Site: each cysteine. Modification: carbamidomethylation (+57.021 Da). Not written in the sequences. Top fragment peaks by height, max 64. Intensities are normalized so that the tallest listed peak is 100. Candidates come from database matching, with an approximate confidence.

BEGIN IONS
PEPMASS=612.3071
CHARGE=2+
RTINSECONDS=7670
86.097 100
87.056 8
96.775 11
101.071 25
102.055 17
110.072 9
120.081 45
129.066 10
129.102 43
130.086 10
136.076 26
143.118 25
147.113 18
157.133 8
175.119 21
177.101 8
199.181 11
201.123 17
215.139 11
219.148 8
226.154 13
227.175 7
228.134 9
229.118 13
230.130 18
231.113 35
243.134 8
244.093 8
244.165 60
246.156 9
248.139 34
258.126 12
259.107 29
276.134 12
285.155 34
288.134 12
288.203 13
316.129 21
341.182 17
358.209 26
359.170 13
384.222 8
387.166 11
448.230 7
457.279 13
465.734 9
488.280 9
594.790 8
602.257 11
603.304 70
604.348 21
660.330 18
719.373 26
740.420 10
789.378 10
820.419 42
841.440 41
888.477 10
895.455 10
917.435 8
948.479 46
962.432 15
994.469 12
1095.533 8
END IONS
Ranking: {"QFGATDFVNPK": "99%"}
Elemental formula: C56H82N14O17
Calculated monoisotopic mass: 1222.5982 Da
Precursor error: +1.2 ppm
Share of listed intensity explained: 52%
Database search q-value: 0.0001
Ions assigned: 147.113 is y1, 244.165 is y2, 358.209 is y3, 457.279 is y4, 604.348 is y5, 719.373 is y6, 820.419 is y7, 948.479 is y9, 276.134 is b2, 129.102 is y1-H2O, 130.086 is y1-NH3, 226.154 is y2-H2O, 341.182 is y3-NH3, 465.734 is y9-H2O^2, 258.126 is b2-H2O, 259.107 is b2-NH3, 316.129 is b3-NH3, 387.166 is b4-NH3, 602.257 is b6-H2O, 962.432 is b9-H2O, 101.071 is a1, 248.139 is a2, 603.304 is parent-H2O^2, 129.066 is int. GA, 87.056 is imm. N, 120.081 is imm. F

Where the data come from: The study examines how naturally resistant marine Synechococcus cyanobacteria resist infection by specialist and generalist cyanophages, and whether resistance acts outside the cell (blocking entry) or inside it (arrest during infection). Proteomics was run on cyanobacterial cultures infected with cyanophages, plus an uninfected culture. Sample conditions: organism: Synechococcus; treatment: cyanophage infection. Digest: trypsin. Fragmentation by HCD; spectra measured on Q Exactive.